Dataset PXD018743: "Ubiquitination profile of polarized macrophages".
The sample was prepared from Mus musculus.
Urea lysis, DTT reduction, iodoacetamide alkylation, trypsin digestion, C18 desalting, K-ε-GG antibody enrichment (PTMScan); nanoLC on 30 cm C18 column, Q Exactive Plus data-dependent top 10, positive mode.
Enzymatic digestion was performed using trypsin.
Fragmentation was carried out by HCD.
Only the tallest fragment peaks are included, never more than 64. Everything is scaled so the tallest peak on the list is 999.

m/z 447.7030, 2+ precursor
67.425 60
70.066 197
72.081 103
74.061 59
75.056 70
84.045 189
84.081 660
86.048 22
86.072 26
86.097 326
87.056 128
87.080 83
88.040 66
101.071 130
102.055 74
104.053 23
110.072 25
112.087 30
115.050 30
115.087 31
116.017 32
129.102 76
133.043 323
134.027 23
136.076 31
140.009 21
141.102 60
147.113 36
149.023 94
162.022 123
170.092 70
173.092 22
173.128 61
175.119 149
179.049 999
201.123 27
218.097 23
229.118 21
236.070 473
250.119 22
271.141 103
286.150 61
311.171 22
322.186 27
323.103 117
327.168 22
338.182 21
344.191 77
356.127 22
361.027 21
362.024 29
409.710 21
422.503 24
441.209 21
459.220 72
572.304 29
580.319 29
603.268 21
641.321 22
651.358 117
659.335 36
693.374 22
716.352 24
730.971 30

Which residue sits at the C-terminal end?
Cysteine (C).

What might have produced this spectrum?
TK(gg)DISGC(cam)
Conf.: very high

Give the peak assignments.
179.049: y1; 236.070: y2; 86.097: immonium L/I; 133.043: immonium C(cam); 323.103: y3; 344.191: b2; 459.220: b3; 88.040: immonium D; 74.061: a1; 659.335: b5; 572.304: b4; 716.352: b6; 641.321: b5-H2O; 327.168: b2-NH3; 441.209: b3-H2O

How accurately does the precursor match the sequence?
The error is +0.2 ppm relative to the theoretical m/z of 447.7029.

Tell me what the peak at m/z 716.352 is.
m/z 716.352 is labelled b6, which refers to the first 6 residues (TKDISG), charge 1+.